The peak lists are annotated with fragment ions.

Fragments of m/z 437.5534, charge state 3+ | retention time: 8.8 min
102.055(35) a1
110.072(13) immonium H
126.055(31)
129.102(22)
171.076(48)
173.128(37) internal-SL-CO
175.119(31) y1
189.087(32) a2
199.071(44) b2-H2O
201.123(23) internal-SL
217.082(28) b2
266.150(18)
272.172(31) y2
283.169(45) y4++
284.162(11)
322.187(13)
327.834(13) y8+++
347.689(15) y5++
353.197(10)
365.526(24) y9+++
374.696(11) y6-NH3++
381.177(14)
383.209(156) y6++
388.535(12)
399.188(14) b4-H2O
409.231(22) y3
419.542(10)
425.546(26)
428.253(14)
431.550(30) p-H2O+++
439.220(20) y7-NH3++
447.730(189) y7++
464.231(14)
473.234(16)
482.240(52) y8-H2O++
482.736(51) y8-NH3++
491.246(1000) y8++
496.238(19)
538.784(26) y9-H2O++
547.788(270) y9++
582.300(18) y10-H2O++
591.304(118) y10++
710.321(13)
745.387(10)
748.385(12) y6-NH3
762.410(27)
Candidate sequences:
1. ESLSEAERHPR - 99%
Error: +0.7 ppm | Matched intensity: 88% | Protein's organism: Akkermansia muciniphila | Precursor neutral mass: 1309.638 Da

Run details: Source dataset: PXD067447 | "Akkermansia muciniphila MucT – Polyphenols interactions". Derived from Akkermansia muciniphila ATCC BAA-835. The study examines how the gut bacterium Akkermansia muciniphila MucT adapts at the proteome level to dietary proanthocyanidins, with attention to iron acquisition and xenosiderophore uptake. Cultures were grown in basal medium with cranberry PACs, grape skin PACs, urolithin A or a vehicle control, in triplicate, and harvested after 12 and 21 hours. Recorded for this sample: strain: MucT (ATCC BAA-835); material: cells; medium: basal medium; treatment: vehicle control; time: 21 h. Protease for the digest: trypsin. Instrument: Orbitrap Exploris 480 (fragmentation by HCD).